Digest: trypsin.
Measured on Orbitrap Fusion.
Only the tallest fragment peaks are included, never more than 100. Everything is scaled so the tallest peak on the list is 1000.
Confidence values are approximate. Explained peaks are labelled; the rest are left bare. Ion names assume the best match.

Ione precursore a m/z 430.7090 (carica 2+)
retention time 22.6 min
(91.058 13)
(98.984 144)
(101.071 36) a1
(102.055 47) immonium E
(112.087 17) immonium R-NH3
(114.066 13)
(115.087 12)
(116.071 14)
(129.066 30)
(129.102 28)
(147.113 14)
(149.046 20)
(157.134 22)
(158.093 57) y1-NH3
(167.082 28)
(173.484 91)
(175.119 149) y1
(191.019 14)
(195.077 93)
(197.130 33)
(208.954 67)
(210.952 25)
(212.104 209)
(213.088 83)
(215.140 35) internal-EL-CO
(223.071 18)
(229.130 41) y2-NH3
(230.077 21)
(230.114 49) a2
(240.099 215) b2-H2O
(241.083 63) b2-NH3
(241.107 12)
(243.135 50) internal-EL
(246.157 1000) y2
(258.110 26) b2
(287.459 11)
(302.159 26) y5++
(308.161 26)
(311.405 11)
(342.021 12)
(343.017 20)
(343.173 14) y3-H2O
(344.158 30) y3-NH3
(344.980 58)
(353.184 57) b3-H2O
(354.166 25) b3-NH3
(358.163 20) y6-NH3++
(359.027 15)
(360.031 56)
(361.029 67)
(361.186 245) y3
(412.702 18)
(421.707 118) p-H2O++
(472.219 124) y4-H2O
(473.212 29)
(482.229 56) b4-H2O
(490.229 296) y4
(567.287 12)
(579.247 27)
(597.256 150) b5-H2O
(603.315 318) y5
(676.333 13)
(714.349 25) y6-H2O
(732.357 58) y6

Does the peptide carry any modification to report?
The answer is no.

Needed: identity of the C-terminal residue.
That is arginine (R).

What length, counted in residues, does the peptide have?
Length: 7 residues.

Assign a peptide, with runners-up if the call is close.
QELEDAR
Confidence: secure

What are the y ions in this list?
y1, y2, y3, y4, y5 and y6.

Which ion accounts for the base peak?
The ion y2 gives the peak at m/z 246.157; it corresponds to the last 2 residues (AR), charge 1+.

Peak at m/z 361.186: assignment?
The signal at m/z 361.186 is annotated y3: the last 3 residues (DAR), charge 1+.

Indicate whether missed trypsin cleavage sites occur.
No missed sites.